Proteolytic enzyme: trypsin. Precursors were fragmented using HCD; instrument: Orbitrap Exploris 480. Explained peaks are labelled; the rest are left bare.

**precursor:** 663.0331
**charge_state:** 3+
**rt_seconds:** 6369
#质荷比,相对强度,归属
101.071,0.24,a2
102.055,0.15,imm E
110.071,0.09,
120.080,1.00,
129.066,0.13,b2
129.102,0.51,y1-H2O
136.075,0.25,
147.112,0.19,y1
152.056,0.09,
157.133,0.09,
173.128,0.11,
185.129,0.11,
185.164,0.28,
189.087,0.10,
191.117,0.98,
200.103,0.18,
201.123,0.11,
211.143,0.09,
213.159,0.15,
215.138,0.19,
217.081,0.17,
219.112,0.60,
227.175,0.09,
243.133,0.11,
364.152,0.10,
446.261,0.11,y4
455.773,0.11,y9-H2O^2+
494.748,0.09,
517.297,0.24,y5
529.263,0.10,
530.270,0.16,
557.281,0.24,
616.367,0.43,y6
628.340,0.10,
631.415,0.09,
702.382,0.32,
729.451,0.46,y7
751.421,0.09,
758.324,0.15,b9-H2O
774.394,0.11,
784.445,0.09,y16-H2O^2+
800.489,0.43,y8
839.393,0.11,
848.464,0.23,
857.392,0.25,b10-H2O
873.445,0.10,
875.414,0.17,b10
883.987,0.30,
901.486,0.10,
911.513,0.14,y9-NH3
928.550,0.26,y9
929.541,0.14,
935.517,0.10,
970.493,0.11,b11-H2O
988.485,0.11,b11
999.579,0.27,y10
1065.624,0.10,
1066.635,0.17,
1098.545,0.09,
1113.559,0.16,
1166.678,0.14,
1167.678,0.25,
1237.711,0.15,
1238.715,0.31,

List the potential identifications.
AGDGTTTATVLAQAIVAEGLK (probable, 90%)

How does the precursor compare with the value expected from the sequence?
The theoretical value, m/z 663.0284, yields a relative error of +7.1 ppm.

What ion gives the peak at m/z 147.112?
m/z 147.112 is labelled y1, which refers to the last residue (K), charge 1+.

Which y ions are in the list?
y1, y4, y5, y6, y7, y8, y9 and y10.

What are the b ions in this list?
b2, b10 and b11.